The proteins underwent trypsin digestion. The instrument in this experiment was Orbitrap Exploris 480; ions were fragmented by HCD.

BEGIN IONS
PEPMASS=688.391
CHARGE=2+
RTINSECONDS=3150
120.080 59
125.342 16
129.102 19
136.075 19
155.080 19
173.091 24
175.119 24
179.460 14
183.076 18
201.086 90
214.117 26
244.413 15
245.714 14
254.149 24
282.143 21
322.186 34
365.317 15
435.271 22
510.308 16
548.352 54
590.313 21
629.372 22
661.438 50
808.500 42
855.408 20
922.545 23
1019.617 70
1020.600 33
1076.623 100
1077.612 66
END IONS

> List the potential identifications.
EAVGPNFIIIFR
Est. probability: 99%

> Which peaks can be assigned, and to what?
y1: 175.12
y2: 322.19
y3: 435.27
y4: 548.35
y5: 661.44
y6: 808.50
y7: 922.55
y8: 1019.62
y8^2: 510.31
y9: 1076.62
b2: 201.09
b2-H2O: 183.08
b3-H2O: 282.14
a2: 173.09
internal-GP: 155.08
internal-VGP: 254.15
imm. F: 120.08

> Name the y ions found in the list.
y1, y2, y3, y4, y5, y6, y7, y8 and y9.

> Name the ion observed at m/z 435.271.
m/z 435.271 is assigned as y3, that is, the last 3 residues (IFR), charge 1+.

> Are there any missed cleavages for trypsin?
Missed cleavages: none.

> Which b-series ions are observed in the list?
b2.